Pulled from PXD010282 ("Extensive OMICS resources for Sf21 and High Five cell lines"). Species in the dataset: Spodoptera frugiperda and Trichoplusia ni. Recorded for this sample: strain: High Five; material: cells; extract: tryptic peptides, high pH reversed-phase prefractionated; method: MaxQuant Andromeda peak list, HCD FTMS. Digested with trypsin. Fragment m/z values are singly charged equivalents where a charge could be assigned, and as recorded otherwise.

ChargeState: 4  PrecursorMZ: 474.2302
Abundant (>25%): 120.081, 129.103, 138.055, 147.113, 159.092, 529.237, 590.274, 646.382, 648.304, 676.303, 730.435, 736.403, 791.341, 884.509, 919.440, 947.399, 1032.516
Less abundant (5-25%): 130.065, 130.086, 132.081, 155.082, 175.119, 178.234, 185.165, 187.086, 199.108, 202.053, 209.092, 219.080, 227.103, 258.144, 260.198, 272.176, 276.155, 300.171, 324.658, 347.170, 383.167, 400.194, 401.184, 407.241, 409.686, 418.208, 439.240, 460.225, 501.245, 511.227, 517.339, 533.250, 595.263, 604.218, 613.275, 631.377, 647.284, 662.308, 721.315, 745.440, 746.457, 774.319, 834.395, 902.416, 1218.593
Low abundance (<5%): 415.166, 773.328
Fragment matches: 120.081 = imm. F | 129.103 = y(1)-H2O | 130.065 = y(2)-NH3++ | 130.086 = y(1)-NH3 | 147.113 = y(1) | 159.092 = imm. W | 258.144 = y(2)-H2O | 276.155 = y(2) | 383.167 = b(3)-H2O | 400.194 = internal RDQ | 401.184 = b(3) | 460.225 = y(7)++ | 501.245 = a(4) | 511.227 = b(4)-H2O | 529.237 = b(4) | 533.250 = y(4) | 662.308 = y(5) | 676.303 = b(5) | 773.328 = y(6)-H2O | 774.319 = y(6)-NH3 | 791.341 = y(6) | 902.416 = y(7)-NH3 | 919.440 = y(7) | 1032.516 = y(8) | 1218.593 = y(9)
Sequences that fit:
- ERDQFWLKEEQEEK	0.99
Monoisotopic mass: 1892.8905 Da
Mass error: +0.7 ppm
Intensity explained: 42%
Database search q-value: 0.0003
Order not shown by the fragments: E1-D3, Q11-E12